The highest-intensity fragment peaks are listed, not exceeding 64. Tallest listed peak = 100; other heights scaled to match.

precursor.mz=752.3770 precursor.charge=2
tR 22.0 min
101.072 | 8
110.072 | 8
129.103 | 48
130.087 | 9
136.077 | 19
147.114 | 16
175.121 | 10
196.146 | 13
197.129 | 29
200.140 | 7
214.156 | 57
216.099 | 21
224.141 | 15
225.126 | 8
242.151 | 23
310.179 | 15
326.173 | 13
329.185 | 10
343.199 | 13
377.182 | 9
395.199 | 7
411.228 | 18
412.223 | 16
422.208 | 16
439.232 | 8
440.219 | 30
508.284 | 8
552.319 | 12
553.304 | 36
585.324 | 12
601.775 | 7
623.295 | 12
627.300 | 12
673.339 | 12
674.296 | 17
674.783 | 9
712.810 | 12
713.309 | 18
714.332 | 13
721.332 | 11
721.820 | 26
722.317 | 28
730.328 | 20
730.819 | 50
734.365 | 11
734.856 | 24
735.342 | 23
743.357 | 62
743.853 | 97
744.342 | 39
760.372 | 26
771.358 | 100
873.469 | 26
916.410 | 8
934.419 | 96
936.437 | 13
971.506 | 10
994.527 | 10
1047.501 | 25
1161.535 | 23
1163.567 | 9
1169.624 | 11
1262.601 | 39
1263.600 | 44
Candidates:
1) QLTNLYGSTDTYK (prob. 99%)
Formula: C66H102N16O24
Monoisotopic mass: 1502.7253 Da
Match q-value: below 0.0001
Protein match: Acriflavine resistance protein B (C3Y92_12860, A0A4P6HRX9)
Position in protein: 730-742
Measured neutral mass: 1502.739 Da
Order not fixed by the main ion series: Q1-L2, T9-D10
Marked peaks: 147.114 y1; 310.179 y2; 411.228 y3; 627.300 y5; 714.332 y6; 771.358 y7; 934.419 y8; 1047.501 y9; 1161.535 y10; 1262.601 y11; 242.151 b2; 343.199 b3; 129.103 y1-H2O; 130.087 y1-NH3; 377.182 y7-H2O++; 916.410 y8-H2O; 623.295 y11-NH3++; 224.141 b2-H2O; 225.126 b2-NH3; 326.173 b3-NH3; 439.232 b4-H2O; 440.219 b4-NH3; 552.319 b5-H2O; 553.304 b5-NH3; 101.072 a1; 214.156 a2; 743.357 precursor-H2O++; 743.853 precursor-NH3++; 216.099 TN internal; 329.185 LTN internal; 136.077 imm. Y; 1263.600 y11 M+1

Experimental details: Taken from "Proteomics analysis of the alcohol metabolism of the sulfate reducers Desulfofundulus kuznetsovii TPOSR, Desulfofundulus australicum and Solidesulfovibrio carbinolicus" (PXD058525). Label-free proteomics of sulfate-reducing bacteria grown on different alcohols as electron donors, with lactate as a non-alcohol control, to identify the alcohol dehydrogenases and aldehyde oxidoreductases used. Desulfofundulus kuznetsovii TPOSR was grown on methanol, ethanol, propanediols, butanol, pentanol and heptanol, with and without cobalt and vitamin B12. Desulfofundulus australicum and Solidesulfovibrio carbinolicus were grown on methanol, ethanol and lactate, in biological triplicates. Sample conditions: material: cells; genotype: wild type; treatment: electron donor: ethanol; dose: 20 mM; medium: sulfate basal medium with cobalt and vitamin B12; time: mid-exponential phase. For digestion, trypsin was used. Instrument: Orbitrap Exploris 480; fragmentation: HCD.